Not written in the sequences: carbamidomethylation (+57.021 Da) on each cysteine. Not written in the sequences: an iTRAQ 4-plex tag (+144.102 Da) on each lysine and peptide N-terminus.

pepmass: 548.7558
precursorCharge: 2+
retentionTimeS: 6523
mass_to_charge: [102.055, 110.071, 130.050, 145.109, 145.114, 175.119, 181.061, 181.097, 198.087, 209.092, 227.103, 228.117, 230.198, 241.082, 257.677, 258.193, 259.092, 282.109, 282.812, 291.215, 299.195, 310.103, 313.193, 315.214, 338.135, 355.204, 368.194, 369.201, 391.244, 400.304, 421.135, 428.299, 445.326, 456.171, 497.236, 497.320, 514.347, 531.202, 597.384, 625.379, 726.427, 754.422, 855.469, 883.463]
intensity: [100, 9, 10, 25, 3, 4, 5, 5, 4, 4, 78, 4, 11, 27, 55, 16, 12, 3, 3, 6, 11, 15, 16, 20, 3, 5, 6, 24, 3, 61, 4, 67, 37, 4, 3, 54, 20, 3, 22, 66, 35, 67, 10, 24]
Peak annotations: b1 +L at 258.193; b2 +G at 315.214; b3 +L at 428.299; y2-18 at 227.103; b4-98 at 497.320; b5-98 at 625.379; b6-98 at 754.422; b7-98 at 883.463; a1 at 230.198; a3 at 400.304; internal-EE-18 at 241.082; internal-EE at 259.092; imm(E) at 102.055; tag ion at 145.109
Top hit: LGLS[Phospho]QEEP
Conf.: very high
Modifications: phosphorylation on S4 | Formula: C41[13C]3H74N10[15N]O19P | Intensity explained: 65% | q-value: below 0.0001 | Measured neutral mass: 1095.497 Da

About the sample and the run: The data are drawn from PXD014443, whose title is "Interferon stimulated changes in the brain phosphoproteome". The sample derives from Mus musculus. The sample: material: primary astrocytes; extract: singly phosphorylated peptides; fraction: 2. The peptides come from proteins digested with trypsin. Analysis was carried out on Q Exactive.